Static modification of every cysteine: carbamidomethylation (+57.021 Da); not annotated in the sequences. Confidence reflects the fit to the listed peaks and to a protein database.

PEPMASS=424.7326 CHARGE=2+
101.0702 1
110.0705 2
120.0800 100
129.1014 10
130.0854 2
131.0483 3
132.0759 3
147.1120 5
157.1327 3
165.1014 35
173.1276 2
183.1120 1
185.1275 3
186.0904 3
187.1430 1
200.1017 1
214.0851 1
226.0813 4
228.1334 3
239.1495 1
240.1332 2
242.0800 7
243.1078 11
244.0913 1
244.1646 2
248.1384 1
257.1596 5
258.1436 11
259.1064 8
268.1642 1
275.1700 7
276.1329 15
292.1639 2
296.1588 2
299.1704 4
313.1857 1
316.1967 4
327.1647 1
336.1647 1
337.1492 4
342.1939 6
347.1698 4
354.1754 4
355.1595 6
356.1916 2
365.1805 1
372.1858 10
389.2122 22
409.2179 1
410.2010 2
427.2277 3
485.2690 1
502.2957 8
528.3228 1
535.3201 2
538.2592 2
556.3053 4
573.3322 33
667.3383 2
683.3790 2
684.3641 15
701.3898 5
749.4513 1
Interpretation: FQAINQK (99%)
Precursor mass error: -5.4 ppm | Intensity explained: 72% | Bonds covered: 6 of 6 | Source protein: Tryptophan 2 3-dioxygenase (Vermilion)-like protein (Fjoh_0731, A5FM08) | Residues: 18-24 | Residues the ladder does not order: none
Peak labels: imm. F = 120.0800 | y5 = 573.3322 | y3 = 389.2122 | y6-NH3 = 684.3641 | b2 = 276.1329 | y2-NH3 = 258.1436 | internal-NQ = 243.1078 | y1-H2O = 129.1014 | y3-NH3 = 372.1858 | b2-NH3 = 259.1064 | y4 = 502.2957 | y2 = 275.1700 | y2-H2O = 257.1596 | y6 = 701.3898 | y1 = 147.1120 | b3 = 347.1698 | internal-AIN = 299.1704 | y5-NH3 = 556.3053 | internal-QAIN = 427.2277 | internal-AI = 185.1275 | internal-IN = 228.1334 | internal-AI-CO = 157.1327 | y1-NH3 = 130.0854 | internal-INQ = 356.1916 | a2 = 248.1384 | y4-NH3 = 485.2690 | imm. Q = 101.0702 | internal-QA = 200.1017 | internal-QAI = 313.1857

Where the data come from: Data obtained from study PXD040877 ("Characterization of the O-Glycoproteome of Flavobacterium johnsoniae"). The sample material stems from Flavobacterium johnsoniae UW101. The sample: strain: UW101; material: soluble fraction; extract: SDS-PAGE gel bands, trypsin digest. Digestion protease: trypsin. Which instrument? Orbitrap Fusion Lumos.